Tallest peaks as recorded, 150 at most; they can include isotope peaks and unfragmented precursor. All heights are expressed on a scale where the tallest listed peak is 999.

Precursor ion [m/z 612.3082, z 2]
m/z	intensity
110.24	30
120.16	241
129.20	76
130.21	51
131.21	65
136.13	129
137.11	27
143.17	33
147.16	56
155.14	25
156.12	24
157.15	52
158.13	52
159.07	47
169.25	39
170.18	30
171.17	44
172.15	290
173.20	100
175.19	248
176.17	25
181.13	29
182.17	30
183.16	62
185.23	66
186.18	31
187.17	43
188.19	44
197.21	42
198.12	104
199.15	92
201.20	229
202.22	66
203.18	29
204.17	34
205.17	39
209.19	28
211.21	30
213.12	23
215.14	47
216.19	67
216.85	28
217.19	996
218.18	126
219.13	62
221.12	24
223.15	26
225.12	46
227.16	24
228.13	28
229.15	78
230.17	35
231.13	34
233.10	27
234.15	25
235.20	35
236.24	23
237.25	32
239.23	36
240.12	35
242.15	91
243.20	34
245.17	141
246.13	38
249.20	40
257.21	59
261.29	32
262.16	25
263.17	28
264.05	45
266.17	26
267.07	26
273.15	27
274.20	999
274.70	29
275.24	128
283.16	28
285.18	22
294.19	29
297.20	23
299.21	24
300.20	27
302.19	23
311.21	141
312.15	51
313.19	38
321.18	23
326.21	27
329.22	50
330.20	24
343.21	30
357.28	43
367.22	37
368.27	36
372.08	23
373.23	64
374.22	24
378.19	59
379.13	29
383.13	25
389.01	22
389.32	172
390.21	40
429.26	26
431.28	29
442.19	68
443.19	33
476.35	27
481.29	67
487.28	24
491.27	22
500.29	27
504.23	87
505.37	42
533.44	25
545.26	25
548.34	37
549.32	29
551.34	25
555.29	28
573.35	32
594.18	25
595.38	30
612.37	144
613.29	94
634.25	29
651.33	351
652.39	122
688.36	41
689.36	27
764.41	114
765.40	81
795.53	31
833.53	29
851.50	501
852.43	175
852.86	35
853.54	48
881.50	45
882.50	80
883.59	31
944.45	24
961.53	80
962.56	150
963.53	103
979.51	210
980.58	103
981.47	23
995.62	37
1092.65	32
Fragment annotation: 120.16 imm F, 157.15 y1-H2O, 175.19 y1, 217.19 a2, 227.16 b2-H2O, 245.17 b2, 257.21 y2-NH3, 274.20 y2, 373.23 b3, 389.32 y3, 390.21 y3 M+1, 442.19 b4-H2O, 487.28 y4-NH3, 504.23 y4, 555.29 b5-H2O, 573.35 b5, 651.33 y5, 652.39 y5 M+1, 764.41 y6, 851.50 y7, 852.43 y7 M+1, 961.53 y8-H2O, 962.56 y8-NH3, 963.53 y8-NH3 M+1, 979.51 y8, 980.58 y8 M+1, 1092.65 y9
Assignment: MLQSIFDDVR
Probability: 99%
Runners-up: none in contention
Mods: none; Monoisotopic mass: 1222.6016 Da; Bond coverage: 9 of 9; Taxon: Apis mellifera; Neutral mass: 1222.602 Da

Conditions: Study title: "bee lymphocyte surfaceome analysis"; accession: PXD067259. Sample: Apis mellifera. Hemolymph hemocytes pelleted, washed with EDTA-DPBS or EDTA-ABC, cell-surface shaving with trypsin 1 h at 37°C, supernatant further digested 16 h, Omix tip cleanup; nano LC (uPAC column) on Orbitrap Exploris 240, 60 min DDA shotgun. Sample details: material: hemocytes; extract: cell-surface tryptic shaving peptides. The digesting enzyme was trypsin. Precursors were fragmented using HCD; instrument: Orbitrap Exploris 240. Fragments were measured at unit resolution, so match them within 0.5 m/z.